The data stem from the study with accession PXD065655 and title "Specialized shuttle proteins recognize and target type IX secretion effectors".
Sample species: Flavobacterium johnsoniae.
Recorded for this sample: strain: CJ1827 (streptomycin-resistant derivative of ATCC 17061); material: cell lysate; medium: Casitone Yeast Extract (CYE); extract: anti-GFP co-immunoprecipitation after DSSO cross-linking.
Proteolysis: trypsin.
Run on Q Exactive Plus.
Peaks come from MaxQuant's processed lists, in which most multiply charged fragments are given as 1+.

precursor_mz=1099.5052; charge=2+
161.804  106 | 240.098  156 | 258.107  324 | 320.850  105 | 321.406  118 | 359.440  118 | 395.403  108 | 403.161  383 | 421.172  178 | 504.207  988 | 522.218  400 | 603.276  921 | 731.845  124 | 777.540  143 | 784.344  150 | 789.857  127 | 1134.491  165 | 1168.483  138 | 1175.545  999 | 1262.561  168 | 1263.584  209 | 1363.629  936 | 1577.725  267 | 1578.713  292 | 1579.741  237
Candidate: [Formyl]-AGTYTVDVTSPSPENC[Carbamidomethyl]TSRK [40%]
Observed mass: 2196.996 Da
Marked peaks:
161.804  106 unknown | 240.098  156 b3-H2O | 258.107  324 b3 | 320.850  105 unknown | 321.406  118 unknown | 359.440  118 unknown | 395.403  108 unknown | 403.161  383 b4-H2O | 421.172  178 b4 | 504.207  988 b5-H2O | 522.218  400 b5 | 603.276  921 b6-H2O | 731.845  124 y13²⁺ | 777.540  143 unknown | 784.344  150 unknown | 789.857  127 unknown | 1134.491  165 unknown | 1168.483  138 unknown | 1175.545  999 y10 | 1262.561  168 y11 | 1263.584  209 unknown | 1363.629  936 y12 | 1577.725  267 y14 | 1578.713  292 unknown | 1579.741  237 unknown